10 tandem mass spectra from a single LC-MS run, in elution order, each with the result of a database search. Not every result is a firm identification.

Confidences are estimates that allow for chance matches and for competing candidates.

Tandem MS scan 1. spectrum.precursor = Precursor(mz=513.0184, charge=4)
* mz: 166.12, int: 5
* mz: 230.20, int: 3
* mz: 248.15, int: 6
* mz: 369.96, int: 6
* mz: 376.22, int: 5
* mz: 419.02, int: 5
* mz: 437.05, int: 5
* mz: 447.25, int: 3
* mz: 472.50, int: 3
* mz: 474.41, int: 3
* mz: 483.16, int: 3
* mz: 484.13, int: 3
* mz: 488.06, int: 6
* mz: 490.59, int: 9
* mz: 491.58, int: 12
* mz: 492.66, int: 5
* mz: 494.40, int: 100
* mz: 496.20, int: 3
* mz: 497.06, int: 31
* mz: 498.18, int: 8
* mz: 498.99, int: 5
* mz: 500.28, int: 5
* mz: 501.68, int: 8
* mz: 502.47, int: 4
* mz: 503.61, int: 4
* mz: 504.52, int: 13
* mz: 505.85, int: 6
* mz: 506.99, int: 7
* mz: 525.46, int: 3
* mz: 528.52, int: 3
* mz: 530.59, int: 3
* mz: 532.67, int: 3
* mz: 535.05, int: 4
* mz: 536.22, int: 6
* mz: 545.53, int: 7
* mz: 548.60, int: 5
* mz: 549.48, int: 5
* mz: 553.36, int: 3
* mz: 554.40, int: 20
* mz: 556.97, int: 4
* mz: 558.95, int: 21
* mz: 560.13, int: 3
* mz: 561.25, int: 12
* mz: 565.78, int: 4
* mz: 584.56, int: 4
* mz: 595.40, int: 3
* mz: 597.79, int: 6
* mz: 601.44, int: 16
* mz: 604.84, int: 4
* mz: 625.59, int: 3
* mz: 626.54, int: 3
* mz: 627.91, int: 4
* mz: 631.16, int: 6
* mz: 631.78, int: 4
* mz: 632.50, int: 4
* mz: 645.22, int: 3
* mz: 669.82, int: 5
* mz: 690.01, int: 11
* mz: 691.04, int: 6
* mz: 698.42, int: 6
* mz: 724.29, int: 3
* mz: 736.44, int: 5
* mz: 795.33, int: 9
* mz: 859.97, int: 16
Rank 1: no reliable match
Precursor neutral mass: 2048.044 Da

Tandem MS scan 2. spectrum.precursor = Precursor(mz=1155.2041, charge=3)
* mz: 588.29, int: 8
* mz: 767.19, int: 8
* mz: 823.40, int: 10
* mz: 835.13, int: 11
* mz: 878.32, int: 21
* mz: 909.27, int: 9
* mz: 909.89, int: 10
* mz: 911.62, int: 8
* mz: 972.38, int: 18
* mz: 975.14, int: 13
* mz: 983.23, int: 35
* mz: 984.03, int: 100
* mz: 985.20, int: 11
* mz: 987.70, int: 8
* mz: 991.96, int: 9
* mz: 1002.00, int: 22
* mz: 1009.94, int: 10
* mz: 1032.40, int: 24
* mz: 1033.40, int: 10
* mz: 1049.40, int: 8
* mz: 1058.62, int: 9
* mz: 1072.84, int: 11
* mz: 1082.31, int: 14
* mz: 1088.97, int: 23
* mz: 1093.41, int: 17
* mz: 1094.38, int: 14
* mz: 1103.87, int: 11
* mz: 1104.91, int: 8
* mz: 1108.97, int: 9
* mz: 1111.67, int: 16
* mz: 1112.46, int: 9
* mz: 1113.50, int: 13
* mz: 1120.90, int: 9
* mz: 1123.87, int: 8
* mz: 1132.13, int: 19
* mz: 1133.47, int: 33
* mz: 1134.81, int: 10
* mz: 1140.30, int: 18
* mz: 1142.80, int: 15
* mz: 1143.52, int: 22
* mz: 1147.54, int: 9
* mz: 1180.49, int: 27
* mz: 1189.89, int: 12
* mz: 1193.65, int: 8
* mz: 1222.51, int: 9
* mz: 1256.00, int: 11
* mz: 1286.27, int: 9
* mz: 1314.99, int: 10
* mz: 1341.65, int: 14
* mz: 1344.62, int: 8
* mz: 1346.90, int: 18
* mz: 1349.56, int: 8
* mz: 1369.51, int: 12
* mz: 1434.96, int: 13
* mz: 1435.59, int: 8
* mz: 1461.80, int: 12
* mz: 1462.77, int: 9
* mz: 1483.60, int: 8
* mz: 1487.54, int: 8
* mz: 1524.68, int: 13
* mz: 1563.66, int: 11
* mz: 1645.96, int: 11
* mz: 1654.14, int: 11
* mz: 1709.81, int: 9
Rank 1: (tmt)-EAGGDFGSETPALSSSGDSPVNSLSTTEDTYR (0.60)
Precursor neutral mass: 3462.590 Da
Peak annotations: y22-18(2+) 1133.47; b10 1180.49; y19(2+) 1002.00; y8 972.38; y22(2+) 1142.80; b13 1461.80; b23(2+) 1189.89; b30(2+) 1563.66; b13 iso1 1462.77; y20(2+) 1058.62; y6-17 767.19; y20-18(2+) 1049.40

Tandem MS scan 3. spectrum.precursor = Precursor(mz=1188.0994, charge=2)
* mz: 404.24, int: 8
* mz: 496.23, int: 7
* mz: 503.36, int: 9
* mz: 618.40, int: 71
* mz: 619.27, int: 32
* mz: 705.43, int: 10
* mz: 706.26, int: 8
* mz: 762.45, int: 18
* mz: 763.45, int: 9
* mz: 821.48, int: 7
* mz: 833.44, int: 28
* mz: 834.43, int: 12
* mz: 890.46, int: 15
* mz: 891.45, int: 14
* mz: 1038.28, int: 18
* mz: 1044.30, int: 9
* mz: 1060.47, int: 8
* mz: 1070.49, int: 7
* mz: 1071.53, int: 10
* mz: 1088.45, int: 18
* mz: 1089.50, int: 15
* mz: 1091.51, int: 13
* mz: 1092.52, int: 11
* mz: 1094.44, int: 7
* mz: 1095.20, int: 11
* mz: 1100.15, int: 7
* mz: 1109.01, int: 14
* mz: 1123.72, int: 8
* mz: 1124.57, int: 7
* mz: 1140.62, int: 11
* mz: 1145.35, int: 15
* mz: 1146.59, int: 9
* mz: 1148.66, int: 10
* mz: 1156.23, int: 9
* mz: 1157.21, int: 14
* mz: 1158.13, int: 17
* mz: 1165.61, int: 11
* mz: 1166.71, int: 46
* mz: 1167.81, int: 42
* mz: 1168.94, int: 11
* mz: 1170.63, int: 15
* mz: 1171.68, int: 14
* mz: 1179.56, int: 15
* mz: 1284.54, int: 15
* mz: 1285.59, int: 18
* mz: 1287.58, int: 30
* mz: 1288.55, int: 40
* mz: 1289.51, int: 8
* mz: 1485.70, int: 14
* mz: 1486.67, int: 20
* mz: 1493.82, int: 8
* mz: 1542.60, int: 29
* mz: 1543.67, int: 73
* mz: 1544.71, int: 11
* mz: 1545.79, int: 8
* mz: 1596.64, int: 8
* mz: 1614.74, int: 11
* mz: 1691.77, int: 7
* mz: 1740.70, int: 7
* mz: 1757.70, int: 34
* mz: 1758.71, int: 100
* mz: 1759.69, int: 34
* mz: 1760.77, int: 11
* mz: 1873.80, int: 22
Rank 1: (tmt)-SSVDSQGPTPVC(nem)TPTFLER (0.99)
Elemental formula: C100[13C]4H164N25[15N]O35S
Explained intensity: 37%
Precursor neutral mass: 2374.184 Da
Order not fixed by the main ion series: S1-S2, P8-T9, P10-V11, C12-T13, P14-R19
Peak annotations: b4 618.40; y15 1757.70; b4 iso1 619.27; y10 1287.58; y13 1542.60; b6 833.44; y6 762.45; b9 1088.45; b9 iso1 1089.50; b7 890.46; b11 1284.54; y12 1485.70; y8 1091.51; b6 iso1 834.43; y8 iso1 1092.52; b9-17 1071.53; b5 705.43; b3 503.36; y6 iso1 763.45; b2 404.24; b13-17 1596.64; a9 1060.47; b9-18 1070.49; y15-17 1740.70

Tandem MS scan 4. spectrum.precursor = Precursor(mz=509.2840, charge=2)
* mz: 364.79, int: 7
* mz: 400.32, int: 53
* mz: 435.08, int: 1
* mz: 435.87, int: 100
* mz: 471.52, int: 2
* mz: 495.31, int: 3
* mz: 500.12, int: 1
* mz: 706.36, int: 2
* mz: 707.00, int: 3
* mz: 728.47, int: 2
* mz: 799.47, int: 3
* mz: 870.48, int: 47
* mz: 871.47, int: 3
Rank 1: not identified
Precursor neutral mass: 1016.553 Da

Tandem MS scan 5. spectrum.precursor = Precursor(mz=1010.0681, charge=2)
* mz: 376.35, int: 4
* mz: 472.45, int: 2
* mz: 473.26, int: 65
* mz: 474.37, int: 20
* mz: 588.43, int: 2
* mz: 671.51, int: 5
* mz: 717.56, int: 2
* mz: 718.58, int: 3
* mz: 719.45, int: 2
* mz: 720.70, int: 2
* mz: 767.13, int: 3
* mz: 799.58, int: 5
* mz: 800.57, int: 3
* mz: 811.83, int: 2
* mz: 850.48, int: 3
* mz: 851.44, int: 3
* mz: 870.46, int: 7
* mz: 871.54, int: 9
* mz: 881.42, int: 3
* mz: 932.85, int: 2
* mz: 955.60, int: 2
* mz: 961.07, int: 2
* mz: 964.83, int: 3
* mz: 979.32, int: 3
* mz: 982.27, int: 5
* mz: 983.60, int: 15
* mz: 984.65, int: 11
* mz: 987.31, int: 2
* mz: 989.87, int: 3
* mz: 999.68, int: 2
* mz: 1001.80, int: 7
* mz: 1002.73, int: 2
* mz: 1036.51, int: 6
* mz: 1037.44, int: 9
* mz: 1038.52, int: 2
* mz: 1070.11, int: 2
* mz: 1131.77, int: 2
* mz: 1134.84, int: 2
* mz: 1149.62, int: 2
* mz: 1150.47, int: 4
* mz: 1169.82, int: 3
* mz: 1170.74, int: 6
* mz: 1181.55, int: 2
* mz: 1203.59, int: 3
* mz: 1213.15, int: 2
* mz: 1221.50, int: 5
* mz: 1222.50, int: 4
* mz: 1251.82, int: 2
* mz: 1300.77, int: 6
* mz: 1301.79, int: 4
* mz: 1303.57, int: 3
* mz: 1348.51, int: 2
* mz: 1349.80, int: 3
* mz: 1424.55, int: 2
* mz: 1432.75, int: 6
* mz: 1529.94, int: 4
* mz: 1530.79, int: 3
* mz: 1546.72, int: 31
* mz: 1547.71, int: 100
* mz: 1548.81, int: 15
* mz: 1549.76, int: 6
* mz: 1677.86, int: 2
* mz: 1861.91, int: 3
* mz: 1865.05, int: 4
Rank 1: (tmt)-INTLQAIWMMDPK(tmt) (0.99)
Elemental formula: C86[13C]8H153N19[15N]2O23S2
Explained intensity: 43%
Precursor neutral mass: 2018.122 Da
Order not fixed by the main ion series: I1-L4
Peak annotations: y2 473.26; b11 1546.72; y2 iso1 474.37; b7 983.60; b7 iso1 984.65; b6 870.46; y6 1036.51; b9 1300.77; b4 671.51; b5 799.58; y1 376.35; b9 iso1 1301.79; b8 1169.82; y5 850.48; y8-17 1203.59; b5 iso1 800.57; a7 955.60; y3 588.43; y7 1149.62

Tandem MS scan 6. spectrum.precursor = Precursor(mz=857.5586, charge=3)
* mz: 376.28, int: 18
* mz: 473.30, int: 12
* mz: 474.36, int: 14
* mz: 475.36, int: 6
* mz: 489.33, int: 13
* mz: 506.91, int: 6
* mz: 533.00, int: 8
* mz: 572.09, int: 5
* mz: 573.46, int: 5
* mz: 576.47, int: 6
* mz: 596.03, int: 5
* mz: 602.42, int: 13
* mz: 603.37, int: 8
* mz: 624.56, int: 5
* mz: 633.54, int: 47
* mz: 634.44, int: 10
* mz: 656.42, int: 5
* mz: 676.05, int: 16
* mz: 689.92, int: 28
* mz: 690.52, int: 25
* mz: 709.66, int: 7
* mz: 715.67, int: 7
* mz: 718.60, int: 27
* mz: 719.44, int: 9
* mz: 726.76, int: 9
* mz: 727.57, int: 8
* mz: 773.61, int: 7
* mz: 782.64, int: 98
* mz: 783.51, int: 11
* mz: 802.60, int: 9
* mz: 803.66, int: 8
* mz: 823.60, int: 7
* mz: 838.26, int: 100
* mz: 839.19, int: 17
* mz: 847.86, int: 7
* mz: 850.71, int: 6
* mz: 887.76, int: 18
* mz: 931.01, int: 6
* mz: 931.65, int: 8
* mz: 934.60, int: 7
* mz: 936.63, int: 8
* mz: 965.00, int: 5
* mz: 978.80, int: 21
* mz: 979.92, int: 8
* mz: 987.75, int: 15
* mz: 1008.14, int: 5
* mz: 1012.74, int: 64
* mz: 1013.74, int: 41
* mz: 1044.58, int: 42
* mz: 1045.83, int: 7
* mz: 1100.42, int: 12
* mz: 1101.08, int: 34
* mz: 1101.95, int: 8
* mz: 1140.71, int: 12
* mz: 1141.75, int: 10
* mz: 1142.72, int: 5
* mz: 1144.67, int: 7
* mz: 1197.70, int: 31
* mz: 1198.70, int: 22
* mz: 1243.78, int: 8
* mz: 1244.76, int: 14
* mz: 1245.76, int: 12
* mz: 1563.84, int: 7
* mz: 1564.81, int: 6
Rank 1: unassigned
Precursor neutral mass: 2569.654 Da

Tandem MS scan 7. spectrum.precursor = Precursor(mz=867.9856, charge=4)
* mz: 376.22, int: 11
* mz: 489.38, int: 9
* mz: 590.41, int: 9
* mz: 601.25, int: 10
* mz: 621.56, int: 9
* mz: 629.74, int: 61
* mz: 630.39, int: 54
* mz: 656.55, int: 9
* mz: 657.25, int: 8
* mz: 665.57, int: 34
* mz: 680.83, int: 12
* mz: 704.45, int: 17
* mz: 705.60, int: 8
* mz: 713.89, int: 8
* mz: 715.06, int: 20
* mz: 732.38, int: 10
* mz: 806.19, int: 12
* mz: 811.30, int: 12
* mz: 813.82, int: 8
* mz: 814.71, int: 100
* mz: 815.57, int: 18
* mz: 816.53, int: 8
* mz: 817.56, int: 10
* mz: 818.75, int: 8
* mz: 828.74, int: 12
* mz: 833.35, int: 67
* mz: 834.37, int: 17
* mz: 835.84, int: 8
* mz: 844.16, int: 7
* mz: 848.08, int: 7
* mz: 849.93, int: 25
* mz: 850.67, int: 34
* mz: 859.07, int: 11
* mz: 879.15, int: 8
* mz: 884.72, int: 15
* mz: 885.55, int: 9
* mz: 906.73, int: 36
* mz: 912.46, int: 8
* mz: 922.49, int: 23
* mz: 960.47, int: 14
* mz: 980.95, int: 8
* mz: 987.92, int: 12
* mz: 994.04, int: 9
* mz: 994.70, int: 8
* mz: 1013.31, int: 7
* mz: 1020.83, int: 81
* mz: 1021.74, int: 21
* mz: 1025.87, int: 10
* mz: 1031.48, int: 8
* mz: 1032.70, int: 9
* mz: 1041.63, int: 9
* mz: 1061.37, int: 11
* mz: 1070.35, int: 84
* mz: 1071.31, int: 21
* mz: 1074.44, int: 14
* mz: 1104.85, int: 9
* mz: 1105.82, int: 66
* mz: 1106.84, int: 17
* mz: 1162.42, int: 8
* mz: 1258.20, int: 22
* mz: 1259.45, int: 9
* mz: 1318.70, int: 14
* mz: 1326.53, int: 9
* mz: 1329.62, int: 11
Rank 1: none found
Precursor neutral mass: 3467.913 Da

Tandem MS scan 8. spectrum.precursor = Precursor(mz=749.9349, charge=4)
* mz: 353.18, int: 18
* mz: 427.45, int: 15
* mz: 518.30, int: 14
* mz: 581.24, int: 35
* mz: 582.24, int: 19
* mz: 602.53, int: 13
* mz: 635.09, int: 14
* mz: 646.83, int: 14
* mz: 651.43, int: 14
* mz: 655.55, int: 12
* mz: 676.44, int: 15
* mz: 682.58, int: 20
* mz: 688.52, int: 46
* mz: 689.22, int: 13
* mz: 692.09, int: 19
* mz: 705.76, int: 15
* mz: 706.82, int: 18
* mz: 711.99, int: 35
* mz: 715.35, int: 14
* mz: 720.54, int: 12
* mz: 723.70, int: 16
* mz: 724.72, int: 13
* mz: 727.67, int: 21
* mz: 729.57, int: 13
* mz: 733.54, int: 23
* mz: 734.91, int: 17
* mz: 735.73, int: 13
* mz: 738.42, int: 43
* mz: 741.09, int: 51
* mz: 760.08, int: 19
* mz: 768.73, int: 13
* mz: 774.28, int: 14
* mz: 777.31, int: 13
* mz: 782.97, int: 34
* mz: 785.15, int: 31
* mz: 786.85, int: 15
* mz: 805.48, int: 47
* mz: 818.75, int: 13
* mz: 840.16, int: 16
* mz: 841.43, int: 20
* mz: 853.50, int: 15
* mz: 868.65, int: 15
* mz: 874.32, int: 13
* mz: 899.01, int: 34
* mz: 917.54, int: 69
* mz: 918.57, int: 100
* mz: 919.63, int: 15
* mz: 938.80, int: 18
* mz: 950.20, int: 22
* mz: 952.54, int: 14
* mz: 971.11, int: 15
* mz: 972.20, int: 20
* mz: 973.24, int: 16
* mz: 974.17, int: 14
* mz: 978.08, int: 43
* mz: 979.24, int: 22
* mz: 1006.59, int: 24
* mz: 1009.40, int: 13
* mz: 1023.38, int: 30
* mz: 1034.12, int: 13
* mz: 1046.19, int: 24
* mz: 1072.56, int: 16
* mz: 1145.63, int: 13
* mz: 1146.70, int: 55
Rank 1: no reliable match
Precursor neutral mass: 2995.710 Da

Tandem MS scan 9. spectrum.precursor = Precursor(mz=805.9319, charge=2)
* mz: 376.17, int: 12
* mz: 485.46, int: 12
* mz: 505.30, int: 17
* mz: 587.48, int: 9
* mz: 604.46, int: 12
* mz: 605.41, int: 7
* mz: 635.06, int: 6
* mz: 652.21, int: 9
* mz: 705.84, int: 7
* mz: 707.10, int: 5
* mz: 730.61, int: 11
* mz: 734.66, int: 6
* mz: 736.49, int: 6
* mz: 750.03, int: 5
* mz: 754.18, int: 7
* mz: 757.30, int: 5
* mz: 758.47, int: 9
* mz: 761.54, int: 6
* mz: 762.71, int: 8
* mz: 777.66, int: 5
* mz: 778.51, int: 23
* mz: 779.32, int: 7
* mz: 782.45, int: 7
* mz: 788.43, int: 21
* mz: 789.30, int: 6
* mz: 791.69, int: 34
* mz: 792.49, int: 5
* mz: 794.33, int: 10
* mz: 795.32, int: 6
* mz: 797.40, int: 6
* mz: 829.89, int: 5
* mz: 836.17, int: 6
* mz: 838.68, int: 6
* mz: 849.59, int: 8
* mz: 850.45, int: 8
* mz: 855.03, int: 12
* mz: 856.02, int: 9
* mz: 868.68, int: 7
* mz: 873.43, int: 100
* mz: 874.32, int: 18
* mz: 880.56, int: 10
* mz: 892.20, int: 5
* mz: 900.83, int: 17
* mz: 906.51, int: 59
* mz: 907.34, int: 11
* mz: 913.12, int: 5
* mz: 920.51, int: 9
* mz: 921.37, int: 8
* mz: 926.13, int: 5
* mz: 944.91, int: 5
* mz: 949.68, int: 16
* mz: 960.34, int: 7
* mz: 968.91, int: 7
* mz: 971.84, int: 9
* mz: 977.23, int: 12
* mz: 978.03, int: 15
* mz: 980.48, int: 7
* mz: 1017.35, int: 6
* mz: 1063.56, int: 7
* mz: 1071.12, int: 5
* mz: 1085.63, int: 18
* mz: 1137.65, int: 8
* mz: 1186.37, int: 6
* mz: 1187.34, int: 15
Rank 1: no reliable match
Precursor neutral mass: 1609.849 Da

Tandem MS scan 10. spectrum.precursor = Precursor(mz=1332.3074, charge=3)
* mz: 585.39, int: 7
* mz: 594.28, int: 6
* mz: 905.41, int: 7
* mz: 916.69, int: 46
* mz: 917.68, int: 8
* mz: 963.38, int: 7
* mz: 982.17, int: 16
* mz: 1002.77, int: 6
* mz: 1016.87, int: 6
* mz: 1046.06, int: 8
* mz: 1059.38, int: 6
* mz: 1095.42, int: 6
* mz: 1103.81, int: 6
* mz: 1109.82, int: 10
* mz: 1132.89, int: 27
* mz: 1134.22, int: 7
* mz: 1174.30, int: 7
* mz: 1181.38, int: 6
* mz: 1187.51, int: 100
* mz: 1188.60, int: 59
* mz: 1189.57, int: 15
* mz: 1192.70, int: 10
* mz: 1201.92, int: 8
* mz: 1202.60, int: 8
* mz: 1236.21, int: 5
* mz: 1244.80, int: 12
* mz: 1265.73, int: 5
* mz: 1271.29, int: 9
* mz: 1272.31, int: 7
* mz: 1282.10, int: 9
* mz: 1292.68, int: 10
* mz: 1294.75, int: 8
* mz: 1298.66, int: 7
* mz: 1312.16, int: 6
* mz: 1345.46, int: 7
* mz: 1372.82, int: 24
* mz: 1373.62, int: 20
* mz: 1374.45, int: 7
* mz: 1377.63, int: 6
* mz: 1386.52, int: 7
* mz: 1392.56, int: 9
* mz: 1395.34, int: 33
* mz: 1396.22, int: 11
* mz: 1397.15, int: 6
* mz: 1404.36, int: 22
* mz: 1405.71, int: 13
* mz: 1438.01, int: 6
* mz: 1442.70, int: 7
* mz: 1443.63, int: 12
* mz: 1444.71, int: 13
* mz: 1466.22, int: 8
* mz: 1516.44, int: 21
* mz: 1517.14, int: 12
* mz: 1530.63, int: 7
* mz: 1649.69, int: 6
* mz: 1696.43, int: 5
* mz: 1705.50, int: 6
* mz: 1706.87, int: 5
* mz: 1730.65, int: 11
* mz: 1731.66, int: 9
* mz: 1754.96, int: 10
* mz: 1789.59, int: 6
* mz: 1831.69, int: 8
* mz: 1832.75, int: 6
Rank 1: no reliable match
Precursor neutral mass: 3993.900 Da

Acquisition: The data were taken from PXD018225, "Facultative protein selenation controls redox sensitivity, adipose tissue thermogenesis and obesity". The sample originates from Mus musculus. Tissue homogenized with TCEP and iodoacetamide or NEM alkylation, LysC/trypsin digestion, C18 SPE; nanoLC C18 180 min gradient, data-dependent MS/MS on Orbitrap (Fusion/Velos), some experiments with TMT SPS-MS3 quantitation. Digestion protease: trypsin. Spectra were acquired by CID fragmentation; the instrument was LTQ Orbitrap Velos. The fragment scans are low resolution (about ±0.5 m/z).